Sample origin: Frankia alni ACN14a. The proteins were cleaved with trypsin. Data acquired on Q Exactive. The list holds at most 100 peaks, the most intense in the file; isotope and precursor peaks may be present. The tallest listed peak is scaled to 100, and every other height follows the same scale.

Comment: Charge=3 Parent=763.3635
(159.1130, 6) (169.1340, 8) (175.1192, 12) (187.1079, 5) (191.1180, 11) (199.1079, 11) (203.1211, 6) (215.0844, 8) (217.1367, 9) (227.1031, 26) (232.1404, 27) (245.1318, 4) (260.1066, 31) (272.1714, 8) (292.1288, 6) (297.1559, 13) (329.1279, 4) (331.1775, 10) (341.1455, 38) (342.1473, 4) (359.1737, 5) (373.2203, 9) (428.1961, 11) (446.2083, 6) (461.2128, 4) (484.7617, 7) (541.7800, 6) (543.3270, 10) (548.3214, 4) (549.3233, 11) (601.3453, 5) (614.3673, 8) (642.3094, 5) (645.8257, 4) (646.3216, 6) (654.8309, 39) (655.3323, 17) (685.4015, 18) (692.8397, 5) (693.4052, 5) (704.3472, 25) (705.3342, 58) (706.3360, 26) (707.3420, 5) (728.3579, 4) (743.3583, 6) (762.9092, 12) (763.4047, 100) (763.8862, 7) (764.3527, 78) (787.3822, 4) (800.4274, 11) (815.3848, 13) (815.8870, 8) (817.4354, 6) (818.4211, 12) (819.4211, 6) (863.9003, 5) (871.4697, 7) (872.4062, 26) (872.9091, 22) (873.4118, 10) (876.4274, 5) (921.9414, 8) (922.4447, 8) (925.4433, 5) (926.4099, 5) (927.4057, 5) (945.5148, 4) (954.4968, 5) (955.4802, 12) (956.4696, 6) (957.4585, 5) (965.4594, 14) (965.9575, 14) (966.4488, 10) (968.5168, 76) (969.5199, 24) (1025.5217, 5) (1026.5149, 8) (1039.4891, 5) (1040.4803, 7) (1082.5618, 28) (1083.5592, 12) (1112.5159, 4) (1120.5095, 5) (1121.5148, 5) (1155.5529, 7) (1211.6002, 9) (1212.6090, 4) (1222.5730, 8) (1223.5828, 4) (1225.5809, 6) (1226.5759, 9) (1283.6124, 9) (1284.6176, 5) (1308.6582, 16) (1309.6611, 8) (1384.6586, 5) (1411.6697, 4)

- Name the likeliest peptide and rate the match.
  1) AGMVSVNGSTTGAEAHLPFGGN(+0.98)GR (98%)

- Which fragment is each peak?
  175.1192 (y1), 232.1404 (y2), 260.1066 (b3), 331.1775 (a4), 359.1737 (b4), 428.1961 (b5-H2O), 446.2083 (b5), 461.2128 (y5), 642.3094 (y13++), 692.8397 (y14++), 705.3342 (y7), 706.3360 (y7 13C), 707.3420 (y7 13C2), 743.3583 (y15++), 815.3848 (y17++), 815.8870 (y17++ 13C), 818.4211 (y8), 819.4211 (y8 13C), 863.9003 (y18-NH3++), 872.4062 (y18++), 872.9091 (y18++ 13C), 873.4118 (y18++ 13C2), 921.9414 (y19++), 922.4447 (y19++ 13C), 955.4802 (y9), 965.4594 (y20++), 965.9575 (y20++ 13C), 1026.5149 (y10), 1155.5529 (y11), 1226.5759 (y12), 1283.6124 (y13), 1284.6176 (y13 13C), 1384.6586 (y14)